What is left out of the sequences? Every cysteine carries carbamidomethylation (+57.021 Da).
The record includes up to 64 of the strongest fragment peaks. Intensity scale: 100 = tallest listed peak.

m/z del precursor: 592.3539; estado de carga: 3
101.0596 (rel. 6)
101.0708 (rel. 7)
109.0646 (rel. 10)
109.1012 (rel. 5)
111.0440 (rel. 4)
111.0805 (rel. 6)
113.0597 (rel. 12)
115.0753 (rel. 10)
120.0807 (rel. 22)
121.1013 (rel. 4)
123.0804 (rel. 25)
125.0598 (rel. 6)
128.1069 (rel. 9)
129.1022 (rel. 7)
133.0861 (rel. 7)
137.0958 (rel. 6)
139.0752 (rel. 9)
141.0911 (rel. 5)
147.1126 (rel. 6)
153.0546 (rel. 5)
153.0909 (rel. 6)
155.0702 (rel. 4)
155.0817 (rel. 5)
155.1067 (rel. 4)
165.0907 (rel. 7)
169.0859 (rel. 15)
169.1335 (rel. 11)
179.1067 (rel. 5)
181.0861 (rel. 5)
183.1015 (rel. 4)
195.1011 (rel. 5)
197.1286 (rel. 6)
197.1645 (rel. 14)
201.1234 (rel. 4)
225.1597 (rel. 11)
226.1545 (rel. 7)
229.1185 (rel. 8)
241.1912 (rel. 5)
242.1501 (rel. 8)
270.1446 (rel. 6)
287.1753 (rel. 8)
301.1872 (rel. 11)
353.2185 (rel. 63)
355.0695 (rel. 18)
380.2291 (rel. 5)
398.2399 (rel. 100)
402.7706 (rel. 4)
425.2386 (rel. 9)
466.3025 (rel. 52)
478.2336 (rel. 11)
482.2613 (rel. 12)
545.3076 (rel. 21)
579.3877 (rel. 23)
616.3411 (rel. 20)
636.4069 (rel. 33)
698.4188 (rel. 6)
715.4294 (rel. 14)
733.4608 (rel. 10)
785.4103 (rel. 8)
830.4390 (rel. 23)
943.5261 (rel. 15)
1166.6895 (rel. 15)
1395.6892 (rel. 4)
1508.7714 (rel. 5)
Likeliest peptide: (+26.02)-VVQIIGPVLDVAFPPGK [0.90]
Theoretical neutral mass: 1774.0393 Da; Mass error: +0.3 ppm; Matched intensity: 62%; Cleavages seen: 13 of 16; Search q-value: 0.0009; Precursor neutral mass: 1774.040 Da
Peak assignments: 101.07 Q immonium, 120.08 F immonium, 129.10 y1-H2O, 147.11 y1, 155.08 int GP, 169.13 int PV-CO, 197.13 int PV, 197.16 a2, 201.12 int LD-CO, 225.16 b2, 229.12 int LD, 242.15 int QI, 301.19 y3, 353.22 b3, 380.23 y4-H2O, 398.24 y4, 425.24 int PVLD, 466.30 b4, 545.31 y5, 579.39 b5, 616.34 y6, 636.41 b6, 733.46 b7, 830.44 y8, 943.53 y9

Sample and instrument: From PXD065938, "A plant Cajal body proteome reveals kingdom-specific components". The sample under study is from Nicotiana benthamiana. Sample details: material: leaf nuclear fractions and isolated Cajal bodies; extract: fluorescence-activated sorted nuclei and particles, crosslink reversed; method: label-free, Orbitrap Exploris 480, top20 HCD; pooled peak list. Protein cleavage by trypsin. The peak lists were processed by MaxQuant, which moves fragments of known charge to their 1+ m/z.